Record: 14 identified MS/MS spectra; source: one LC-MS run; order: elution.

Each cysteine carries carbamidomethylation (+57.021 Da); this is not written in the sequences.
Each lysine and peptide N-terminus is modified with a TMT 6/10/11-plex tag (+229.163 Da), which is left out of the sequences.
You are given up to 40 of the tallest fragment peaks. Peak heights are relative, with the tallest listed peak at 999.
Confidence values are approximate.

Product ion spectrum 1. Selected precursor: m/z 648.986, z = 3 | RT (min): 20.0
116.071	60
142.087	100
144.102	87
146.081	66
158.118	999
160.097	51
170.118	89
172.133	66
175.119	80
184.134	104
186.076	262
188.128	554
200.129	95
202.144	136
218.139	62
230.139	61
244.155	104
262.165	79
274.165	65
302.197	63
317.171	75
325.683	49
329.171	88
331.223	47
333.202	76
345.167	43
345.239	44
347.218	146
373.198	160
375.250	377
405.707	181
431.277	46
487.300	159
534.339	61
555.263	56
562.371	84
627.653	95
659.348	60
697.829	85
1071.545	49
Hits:
  DRGHDSEM(+15.99)IGDLQAR, 90%
Fragment annotation: y1 175.119, y4^2+ 244.155, b5^2+ 405.707, y4 487.300, parent-CH4SO^3+ 627.653, y6 659.348, y10-CH4SO 1071.545

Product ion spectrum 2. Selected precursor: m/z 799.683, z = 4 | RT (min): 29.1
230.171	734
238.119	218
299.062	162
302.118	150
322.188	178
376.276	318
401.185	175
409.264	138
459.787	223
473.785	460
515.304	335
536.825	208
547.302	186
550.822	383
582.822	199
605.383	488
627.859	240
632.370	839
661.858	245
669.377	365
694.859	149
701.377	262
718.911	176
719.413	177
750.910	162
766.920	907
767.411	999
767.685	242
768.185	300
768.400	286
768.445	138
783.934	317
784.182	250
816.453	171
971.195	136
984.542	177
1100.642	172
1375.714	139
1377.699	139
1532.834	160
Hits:
  TKEEM(+15.99)APGM(+15.99)VVPGDGKEDTQK, 90%
Fragment annotation: tag ion 230.171, PGM(+15.99) internal 302.118, y1 376.276, PGM(+15.99)V internal 401.185, b3^2+ 409.264, b4^2+ 473.785, b5^2+ 547.302, b6^2+ 582.822, y3 605.383, y7^2+ 632.370, y10^2+ 766.920, y11^2+ 816.453, b6-CH4SO 1100.642, y10 1532.834

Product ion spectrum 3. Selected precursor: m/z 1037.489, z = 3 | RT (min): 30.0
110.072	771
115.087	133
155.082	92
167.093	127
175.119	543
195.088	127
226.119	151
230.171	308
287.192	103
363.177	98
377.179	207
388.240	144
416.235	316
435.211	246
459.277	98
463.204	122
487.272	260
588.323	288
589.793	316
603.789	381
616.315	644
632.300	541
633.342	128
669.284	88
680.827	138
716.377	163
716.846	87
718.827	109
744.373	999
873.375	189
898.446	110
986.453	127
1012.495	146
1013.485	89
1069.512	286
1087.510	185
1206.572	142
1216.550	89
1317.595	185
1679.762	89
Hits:
  GEAEQPGGGGHGPAPQHTETLGFYESDR, 99%
Fragment annotation: H immonium 110.072, PG internal 155.082, GH-CO internal 167.093, y1 175.119, GH internal 195.088, QP internal 226.119, tag ion 230.171, b1 287.192, PQH internal 363.177, y3 377.179, a2 388.240, b2 416.235, a3 459.277, PGGGGH internal 463.204, b3 487.272, a4 588.323, b11^2+ 603.789, b4 616.315, b12^2+ 632.300, y5 669.284, b13^2+ 680.827, a5 716.377, y12-H2O^2+ 718.827, b5 744.373, y7 873.375, b7 898.446, y8 986.453, b9 1012.495, b10 1069.512, y9 1087.510, b11 1206.572, y10 1216.550, y11 1317.595, y14 1679.762

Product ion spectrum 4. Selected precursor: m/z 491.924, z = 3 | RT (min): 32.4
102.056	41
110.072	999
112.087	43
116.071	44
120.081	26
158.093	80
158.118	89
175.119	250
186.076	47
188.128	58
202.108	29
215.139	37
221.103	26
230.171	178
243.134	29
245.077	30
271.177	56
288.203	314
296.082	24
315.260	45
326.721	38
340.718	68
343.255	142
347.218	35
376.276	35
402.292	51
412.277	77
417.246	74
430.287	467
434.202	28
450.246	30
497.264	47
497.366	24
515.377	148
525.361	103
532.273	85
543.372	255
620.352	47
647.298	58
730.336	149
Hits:
  LSIHM(+15.99)DDELR, 99%
Fragment annotation: E immonium 102.056, H immonium 110.072, R-NH3 immonium 112.087, y1-NH3 158.093, y1 175.119, EL-CO internal 215.139, tag ion 230.171, EL internal 243.134, DE internal 245.077, y2-NH3 271.177, y2 288.203, a1 315.260, b4^2+ 340.718, b1 343.255, a2 402.292, b2-H2O 412.277, y3 417.246, b2 430.287, a3 515.377, b3-H2O 525.361, y4 532.273, b3 543.372, y5 647.298, y6-CH4SO 730.336

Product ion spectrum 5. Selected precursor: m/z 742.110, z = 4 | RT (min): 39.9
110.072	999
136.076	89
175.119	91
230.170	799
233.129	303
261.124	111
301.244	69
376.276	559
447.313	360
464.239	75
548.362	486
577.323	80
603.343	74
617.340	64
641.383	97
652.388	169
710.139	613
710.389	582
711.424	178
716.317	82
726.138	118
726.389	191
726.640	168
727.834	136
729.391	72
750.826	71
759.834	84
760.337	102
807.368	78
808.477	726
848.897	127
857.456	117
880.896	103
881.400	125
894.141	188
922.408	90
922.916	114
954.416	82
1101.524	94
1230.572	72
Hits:
  M(+15.99)SLQTDEDEHSIEM(+15.99)HLPYTAK, 90%
Fragment annotation: H immonium 110.072, Y immonium 136.076, tag ion 230.170, PY-CO internal 233.129, PY internal 261.124, y1 376.276, y2 447.313, b2 464.239, y3 548.362, b3 577.323, b4-CH4SO 641.383, y4 711.424, b10^2+ 716.317, b11-H2O^2+ 750.826, b11^2+ 759.834, b11^2+ M+1 760.337, b12-H2O^2+ 807.368, y5 808.477, b6-CH4SO 857.456, b13^2+ 880.896, b13^2+ M+1 881.400, b14^2+ 954.416, b8-CH4SO 1101.524, b9-CH4SO 1230.572

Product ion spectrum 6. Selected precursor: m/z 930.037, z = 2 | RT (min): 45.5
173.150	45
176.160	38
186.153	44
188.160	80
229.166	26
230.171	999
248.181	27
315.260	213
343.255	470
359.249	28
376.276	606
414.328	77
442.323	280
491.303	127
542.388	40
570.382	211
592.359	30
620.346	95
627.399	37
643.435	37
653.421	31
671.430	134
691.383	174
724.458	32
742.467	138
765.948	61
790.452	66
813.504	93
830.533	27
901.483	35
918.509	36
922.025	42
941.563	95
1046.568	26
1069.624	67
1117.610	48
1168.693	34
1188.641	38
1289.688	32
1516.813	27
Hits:
  LVQTAAQQVAEDK, 99%
Fragment annotation: tag ion 230.171, a1 315.260, b1 343.255, y1-NH3 359.249, y1 376.276, a2 414.328, b2 442.323, y2 491.303, a3 542.388, b3 570.382, y3 620.346, a4 643.435, b4-H2O 653.421, b4 671.430, y4 691.383, b5-H2O 724.458, b5 742.467, y5 790.452, b6 813.504, y6-NH3 901.483, y6 918.509, b7 941.563, y7 1046.568, b8 1069.624, y8 1117.610, b9 1168.693, y9 1188.641, y10 1289.688, y12 1516.813

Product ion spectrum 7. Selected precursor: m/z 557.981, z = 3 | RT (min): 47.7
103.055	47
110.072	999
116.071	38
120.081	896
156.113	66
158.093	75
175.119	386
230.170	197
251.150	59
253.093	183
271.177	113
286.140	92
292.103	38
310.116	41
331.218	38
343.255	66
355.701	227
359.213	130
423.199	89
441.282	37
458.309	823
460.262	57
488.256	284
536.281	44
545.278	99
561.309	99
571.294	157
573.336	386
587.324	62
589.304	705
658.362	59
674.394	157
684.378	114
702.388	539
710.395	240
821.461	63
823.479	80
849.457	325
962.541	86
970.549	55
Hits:
  EETIFLHDGLIR, 99%
Fragment annotation: H immonium 110.072, F immonium 120.081, y1-NH3 158.093, y1 175.119, tag ion 230.170, LH internal 251.150, HD internal 253.093, y2-NH3 271.177, DGL internal 286.140, HDG internal 310.116, a1 331.218, y6^2+ 355.701, b1 359.213, LHDG internal 423.199, y4-NH3 441.282, y4 458.309, a2 460.262, b2 488.256, a3 561.309, b3-H2O 571.294, y5 573.336, b3 589.304, a4 674.394, b4-H2O 684.378, b4 702.388, y6 710.395, a5 821.461, y7 823.479, b5 849.457, b6 962.541, y8 970.549

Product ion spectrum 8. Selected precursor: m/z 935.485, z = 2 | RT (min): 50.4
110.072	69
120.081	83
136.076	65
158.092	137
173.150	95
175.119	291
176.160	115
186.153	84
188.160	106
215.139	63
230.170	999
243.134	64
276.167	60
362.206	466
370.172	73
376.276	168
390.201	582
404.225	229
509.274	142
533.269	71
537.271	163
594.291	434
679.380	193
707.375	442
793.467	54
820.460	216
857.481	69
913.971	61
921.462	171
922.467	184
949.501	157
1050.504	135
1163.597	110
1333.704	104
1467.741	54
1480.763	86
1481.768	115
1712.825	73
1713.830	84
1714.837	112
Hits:
  CFGLIESSTLEQTR, 99%
Fragment annotation: F immonium 120.081, y1-NH3 158.092, y1 175.119, TL internal 215.139, tag ion 230.170, IE internal 243.134, y2 276.167, a1 362.206, b1 390.201, y3 404.225, a2 509.274, y4 533.269, b2 537.271, b3 594.291, a4 679.380, b4 707.375, b5 820.460, y8 921.462, y8 M+1 922.467, b6 949.501, y9 1050.504, y10 1163.597, y12 1333.704, y13 1480.763, y13 M+1 1481.768

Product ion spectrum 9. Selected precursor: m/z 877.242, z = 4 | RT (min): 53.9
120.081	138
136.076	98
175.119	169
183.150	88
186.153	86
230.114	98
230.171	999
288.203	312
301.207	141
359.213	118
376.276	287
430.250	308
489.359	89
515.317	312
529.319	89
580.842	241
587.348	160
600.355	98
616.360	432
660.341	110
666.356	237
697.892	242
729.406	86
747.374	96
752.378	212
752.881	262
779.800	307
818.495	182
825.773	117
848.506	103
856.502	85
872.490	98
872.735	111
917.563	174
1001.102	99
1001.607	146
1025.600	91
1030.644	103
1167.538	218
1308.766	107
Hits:
  AEVAESKCGDLEEELKIVTNNLK, 90%
Fragment annotation: tag ion 230.171, b1 301.207, y1 376.276, b2 430.250, y2 489.359, b3 529.319, b7^2+ 587.348, b4 600.355, b5 729.406, y5 818.495, parent-H2O^4+ 872.735, y6 917.563, y13^2+ 1001.102, y13^2+ M+1 1001.607, y7 1030.644

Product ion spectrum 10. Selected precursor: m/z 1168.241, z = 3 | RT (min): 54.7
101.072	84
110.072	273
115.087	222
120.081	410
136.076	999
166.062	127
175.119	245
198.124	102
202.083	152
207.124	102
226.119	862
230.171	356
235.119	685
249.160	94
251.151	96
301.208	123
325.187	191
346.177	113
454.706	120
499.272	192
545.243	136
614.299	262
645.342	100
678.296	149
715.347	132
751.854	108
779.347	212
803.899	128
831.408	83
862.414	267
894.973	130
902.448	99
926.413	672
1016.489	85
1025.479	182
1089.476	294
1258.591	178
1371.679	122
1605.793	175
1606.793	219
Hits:
  AM(+15.99)DDTFYLSNVAPQVPHLNQNAWNNLER, 90%
Fragment annotation: Q immonium 101.072, H immonium 110.072, F immonium 120.081, Y immonium 136.076, y1 175.119, PQ-CO internal 198.124, SN internal 202.083, PH-CO internal 207.124, PQ internal 226.119, tag ion 230.171, PH internal 235.119, HL internal 251.151, b1 301.208, PQV internal 325.187, b3-CH4SO 499.272, b4-CH4SO 614.299, b4 678.296, b5-CH4SO 715.347, b5 779.347, y6 831.408, b6-CH4SO 862.414, y7 902.448, b6 926.413, y8 1016.489, b7-CH4SO 1025.479, b7 1089.476, y10 1258.591, y11 1371.679, y13 1605.793, b13-CH4SO 1606.793

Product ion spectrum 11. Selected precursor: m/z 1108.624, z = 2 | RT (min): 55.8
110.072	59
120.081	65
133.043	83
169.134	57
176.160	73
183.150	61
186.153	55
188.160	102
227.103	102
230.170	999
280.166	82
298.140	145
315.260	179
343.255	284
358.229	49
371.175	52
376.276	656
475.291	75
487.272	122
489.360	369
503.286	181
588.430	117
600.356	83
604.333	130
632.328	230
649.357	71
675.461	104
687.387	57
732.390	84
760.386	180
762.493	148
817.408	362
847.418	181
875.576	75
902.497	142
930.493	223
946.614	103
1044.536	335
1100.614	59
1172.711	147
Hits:
  LCEQGINPEALSSVIK, 99%
Fragment annotation: C(cam) immonium 133.043, PE internal 227.103, tag ion 230.170, PEA internal 298.140, a1 315.260, b1 343.255, y1 376.276, a2 475.291, y2 489.360, b2 503.286, y3 588.430, a3 604.333, b3 632.328, y4 675.461, a4 732.390, b4 760.386, y5 762.493, b5 817.408, y6 875.576, a6 902.497, b6 930.493, y7 946.614, b7 1044.536, y9 1172.711

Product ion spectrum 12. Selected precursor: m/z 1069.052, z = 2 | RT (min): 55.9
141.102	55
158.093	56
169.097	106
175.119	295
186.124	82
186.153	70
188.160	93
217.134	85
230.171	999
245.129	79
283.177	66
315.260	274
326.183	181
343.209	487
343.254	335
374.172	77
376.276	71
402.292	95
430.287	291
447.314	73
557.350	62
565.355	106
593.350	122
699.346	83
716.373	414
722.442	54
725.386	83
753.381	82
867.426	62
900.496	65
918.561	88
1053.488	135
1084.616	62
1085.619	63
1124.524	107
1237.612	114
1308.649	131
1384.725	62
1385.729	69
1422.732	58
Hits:
  LSYCGGGEALAIPFEPAR, 99%
Fragment annotation: PA-CO internal 141.102, y1-NH3 158.093, PA internal 169.097, y1 175.119, PF-CO internal 217.134, tag ion 230.171, PF internal 245.129, a1 315.260, y3-NH3 326.183, y3 343.209, b1 343.254, PFE internal 374.172, a2 402.292, b2 430.287, a3 565.355, b3 593.350, y6-NH3 699.346, y6 716.373, a4 725.386, b4 753.381, b6 867.426, y8 900.496, b8 1053.488, y10 1084.616, y10 M+1 1085.619, b9 1124.524, b10 1237.612, b11 1308.649, y14 1384.725, y14 M+1 1385.729

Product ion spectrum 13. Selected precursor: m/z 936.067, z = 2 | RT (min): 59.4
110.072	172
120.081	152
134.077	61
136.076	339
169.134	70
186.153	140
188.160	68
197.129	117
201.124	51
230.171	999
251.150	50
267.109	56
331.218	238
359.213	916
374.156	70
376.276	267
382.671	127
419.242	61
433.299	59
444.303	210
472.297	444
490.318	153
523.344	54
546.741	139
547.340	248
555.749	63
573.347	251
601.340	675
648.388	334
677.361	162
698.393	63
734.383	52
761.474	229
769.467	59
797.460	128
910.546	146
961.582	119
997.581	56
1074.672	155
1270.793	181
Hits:
  EIEPVLSILTGGGK, 99%
Fragment annotation: PV-CO internal 169.134, PV internal 197.129, LS internal 201.124, tag ion 230.171, a1 331.218, b1 359.213, y1 376.276, y2 433.299, a2 444.303, b2 472.297, y3 490.318, y4 547.340, a3 573.347, b3 601.340, y5 648.388, b4 698.393, y6 761.474, a5 769.467, b5 797.460, b6 910.546, y8 961.582, b7 997.581, y9 1074.672, y11 1270.793

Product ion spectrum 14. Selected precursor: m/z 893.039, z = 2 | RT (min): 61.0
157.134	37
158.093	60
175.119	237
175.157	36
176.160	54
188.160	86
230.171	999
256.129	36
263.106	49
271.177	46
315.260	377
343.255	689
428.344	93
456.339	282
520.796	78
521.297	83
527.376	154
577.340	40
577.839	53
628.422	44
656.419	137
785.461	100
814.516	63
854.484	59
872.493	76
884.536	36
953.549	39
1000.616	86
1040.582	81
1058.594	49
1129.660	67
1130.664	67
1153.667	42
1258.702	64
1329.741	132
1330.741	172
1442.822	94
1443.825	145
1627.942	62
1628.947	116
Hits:
  LIAEESVSLLAAALR, 99%
Fragment annotation: y1-NH3 158.093, y1 175.119, tag ion 230.171, y2-NH3 271.177, a1 315.260, b1 343.255, a2 428.344, b2 456.339, b3 527.376, a4 628.422, b4 656.419, b5 785.461, y8 814.516, b6-H2O 854.484, b6 872.493, b7-H2O 953.549, y10 1000.616, b8-H2O 1040.582, b8 1058.594, y11 1129.660, y11 M+1 1130.664, b9-H2O 1153.667, y12 1258.702, y13 1329.741, y13 M+1 1330.741, y14 1442.822, y14 M+1 1443.825

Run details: In terms of species, the sample is from Mus musculus. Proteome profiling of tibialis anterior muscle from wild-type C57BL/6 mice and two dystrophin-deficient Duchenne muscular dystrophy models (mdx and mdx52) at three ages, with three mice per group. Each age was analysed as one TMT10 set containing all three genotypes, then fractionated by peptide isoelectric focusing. The sample: strain: C57BL/6 background; material: tibialis anterior muscle; health: mixed: healthy and Duchenne muscular dystrophy models; time: 16 weeks of age; multiplexed genotypes: wild type, mdx, mdx52 (3 mice each); fraction: IEF fraction 50. Protein digestion was performed with trypsin. Fragmentation: HCD; instrument: Q Exactive.